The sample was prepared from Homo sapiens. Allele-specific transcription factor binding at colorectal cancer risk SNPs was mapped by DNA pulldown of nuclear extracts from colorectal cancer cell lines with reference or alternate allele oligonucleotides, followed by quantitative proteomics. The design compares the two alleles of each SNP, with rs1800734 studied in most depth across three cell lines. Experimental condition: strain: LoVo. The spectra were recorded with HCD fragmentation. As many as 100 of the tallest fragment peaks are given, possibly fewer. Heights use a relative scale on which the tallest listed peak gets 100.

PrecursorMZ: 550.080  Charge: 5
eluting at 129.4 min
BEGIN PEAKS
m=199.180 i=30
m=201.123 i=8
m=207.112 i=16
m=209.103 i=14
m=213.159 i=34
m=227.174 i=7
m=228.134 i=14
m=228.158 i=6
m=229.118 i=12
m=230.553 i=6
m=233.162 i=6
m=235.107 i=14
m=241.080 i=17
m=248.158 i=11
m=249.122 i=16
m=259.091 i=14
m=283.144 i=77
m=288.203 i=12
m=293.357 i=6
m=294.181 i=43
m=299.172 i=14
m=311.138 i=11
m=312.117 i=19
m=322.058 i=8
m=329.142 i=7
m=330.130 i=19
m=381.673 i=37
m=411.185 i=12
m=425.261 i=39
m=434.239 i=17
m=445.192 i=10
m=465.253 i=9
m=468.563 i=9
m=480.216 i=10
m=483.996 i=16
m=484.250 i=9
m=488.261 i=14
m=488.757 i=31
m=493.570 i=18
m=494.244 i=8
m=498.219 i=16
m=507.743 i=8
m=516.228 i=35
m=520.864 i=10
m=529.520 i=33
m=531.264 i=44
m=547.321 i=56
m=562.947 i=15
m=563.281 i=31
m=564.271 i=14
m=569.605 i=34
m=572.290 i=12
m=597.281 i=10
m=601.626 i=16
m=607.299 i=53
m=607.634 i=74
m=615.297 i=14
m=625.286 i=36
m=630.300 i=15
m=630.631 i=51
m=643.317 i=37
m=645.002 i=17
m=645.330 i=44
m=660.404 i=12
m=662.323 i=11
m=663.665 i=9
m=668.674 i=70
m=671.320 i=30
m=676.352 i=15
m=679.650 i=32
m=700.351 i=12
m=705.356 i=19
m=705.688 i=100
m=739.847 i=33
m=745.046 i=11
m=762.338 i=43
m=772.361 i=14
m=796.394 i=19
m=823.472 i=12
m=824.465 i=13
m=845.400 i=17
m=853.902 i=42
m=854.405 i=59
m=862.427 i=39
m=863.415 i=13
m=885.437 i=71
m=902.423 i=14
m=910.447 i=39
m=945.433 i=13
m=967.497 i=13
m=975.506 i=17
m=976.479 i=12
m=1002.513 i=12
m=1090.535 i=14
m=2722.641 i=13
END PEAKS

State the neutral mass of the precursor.
First m/z − 1.00728, then × 5: 2745.364 Da.

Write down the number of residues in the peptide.
It contains 24 residues.

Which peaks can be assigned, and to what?
y2 +LR (288.203), y3 +H (425.261), y5 +NH (676.352), y7 +GE (862.427), y8 +L (975.506), y8^2+ (488.261), y9 +D (1090.535), y11^2+ +NH (671.320), y12^2+ +H (739.847), y12^3+ (493.570), y13^2+ +L (796.394), y13^3+ (531.264), y14^2+ +D (853.902), y14^3+ (569.605), y15^2+ +I (910.447), y15^3+ (607.299), y16^3+ +L (645.002), y17^2+ +A (1002.513), y17^3+ (668.674), b4 (445.192), b5 +A (516.228), b6 +V (615.297), y7-NH3 (845.400), y11-H2O^2+ (662.323), b5-H2O (498.219), b6-H2O (597.281), internal AVQ (299.172), internal EEA-H2O (312.117), internal EEA (330.130), internal DLHN (480.216), y15^3+ iso1 (607.634), y14^2+ iso1 (854.405)

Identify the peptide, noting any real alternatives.
SVEEAVQALIDLHNHDLGENHHLR [99%]

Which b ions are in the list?
b4, b5 and b6.

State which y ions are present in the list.
y2, y3, y5, y7, y8, y9, y11, y12, y13, y14, y15, y16 and y17.

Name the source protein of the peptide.
Polypyrimidine tract-binding protein 1 (PTBP1, P26599), residues 526 to 549.